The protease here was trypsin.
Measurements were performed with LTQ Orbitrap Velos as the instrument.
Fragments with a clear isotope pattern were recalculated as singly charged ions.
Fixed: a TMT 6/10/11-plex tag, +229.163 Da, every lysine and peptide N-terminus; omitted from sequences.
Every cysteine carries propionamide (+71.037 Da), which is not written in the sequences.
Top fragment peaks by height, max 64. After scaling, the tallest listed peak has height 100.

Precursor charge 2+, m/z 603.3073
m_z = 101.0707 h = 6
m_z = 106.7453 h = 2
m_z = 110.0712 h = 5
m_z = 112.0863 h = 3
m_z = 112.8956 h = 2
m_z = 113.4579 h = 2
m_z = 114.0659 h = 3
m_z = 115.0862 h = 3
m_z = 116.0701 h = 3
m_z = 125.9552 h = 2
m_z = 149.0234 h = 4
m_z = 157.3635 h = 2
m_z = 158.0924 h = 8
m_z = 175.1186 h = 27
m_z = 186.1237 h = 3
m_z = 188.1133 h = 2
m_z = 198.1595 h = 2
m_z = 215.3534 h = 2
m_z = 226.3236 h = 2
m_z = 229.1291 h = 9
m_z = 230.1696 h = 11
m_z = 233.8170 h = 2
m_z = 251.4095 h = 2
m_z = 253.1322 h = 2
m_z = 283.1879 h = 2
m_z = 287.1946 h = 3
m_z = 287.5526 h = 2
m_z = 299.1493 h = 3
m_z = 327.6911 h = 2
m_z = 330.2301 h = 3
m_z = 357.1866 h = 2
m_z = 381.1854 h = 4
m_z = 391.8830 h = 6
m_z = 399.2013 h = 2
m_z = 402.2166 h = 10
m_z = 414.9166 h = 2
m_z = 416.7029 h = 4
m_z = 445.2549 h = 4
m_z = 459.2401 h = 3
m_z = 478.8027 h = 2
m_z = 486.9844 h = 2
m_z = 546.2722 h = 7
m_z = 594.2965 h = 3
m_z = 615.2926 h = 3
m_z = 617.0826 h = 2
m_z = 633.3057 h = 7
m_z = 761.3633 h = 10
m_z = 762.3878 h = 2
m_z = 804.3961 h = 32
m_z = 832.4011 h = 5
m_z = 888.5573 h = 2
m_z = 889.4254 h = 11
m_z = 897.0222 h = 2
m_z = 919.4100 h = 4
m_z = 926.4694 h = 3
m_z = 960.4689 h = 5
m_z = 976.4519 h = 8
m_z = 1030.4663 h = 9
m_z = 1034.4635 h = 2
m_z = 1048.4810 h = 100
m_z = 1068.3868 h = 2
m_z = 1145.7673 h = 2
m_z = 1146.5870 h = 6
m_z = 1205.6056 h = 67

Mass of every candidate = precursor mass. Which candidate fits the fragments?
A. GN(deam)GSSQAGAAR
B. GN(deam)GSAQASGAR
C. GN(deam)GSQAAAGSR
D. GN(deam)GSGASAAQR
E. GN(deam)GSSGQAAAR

A, namely GN(deam)GSSQAGAAR. b and y ions matched in the spectrum: 13 for A, 8 for B, 7 for C, 10 for D and 10 for E.

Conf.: 99%
Matched peaks:
1205.6056	parent
804.3961	y9
175.1186	y1
889.4254	b8
230.1696	whole tag
402.2166	b2
761.3633	b6
229.1291	y2-NH3
158.0924	y1-NH3
546.2722	b4
633.3057	b5
101.0707	imm Q
832.4011	b7
960.4689	b9
445.2549	y5
919.4100	y10
594.2965	parent-H2O 2+
112.0863	imm R-NH3
459.2401	b3
287.1946	b1
615.2926	b5-H2O
357.1866	y4-NH3